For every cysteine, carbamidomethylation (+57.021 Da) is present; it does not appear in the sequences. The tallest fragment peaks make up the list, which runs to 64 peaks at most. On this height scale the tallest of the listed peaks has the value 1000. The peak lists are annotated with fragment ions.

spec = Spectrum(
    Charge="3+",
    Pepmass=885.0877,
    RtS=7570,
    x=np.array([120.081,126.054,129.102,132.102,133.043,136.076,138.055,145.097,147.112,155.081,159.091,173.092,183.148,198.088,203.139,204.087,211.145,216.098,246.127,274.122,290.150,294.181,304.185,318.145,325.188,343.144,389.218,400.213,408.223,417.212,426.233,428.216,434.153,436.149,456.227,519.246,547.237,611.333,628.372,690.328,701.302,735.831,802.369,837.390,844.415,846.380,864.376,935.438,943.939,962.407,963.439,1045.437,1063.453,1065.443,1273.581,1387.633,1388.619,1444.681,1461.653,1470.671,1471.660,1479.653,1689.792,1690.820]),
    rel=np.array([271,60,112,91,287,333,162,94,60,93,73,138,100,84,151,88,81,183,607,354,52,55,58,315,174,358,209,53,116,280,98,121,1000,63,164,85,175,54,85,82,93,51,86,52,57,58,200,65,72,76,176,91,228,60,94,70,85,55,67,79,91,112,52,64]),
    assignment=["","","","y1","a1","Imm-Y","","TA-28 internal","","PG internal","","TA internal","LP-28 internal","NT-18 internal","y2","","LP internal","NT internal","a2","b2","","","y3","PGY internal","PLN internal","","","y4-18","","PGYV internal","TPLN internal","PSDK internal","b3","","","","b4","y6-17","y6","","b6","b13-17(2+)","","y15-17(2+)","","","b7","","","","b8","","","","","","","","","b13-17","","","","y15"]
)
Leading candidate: CLCLPGYVPSDKPNYCTPLNTAL (prob. 90%)
Modified residues: only the fixed ones
Calculated monoisotopic mass: 2652.2386 Da
Cleavages seen: 10 of 22
Source protein: Latent-transforming growth factor beta-binding protein 1 (LTBP1, Q14766)
Location: 1690-1712
Protein's organism: Homo sapiens
Measured neutral mass: 2652.241 Da
Cleavage: one end was not made by the enzyme

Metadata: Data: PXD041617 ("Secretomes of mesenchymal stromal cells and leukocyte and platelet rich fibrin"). Sample origin: Homo sapiens. Sample details: material: L-PRF conditioned medium; extract: conditioned medium, 3 kDa ultrafiltration. Digestion protease: trypsin. Run on LTQ Orbitrap Elite, fragmented with HCD.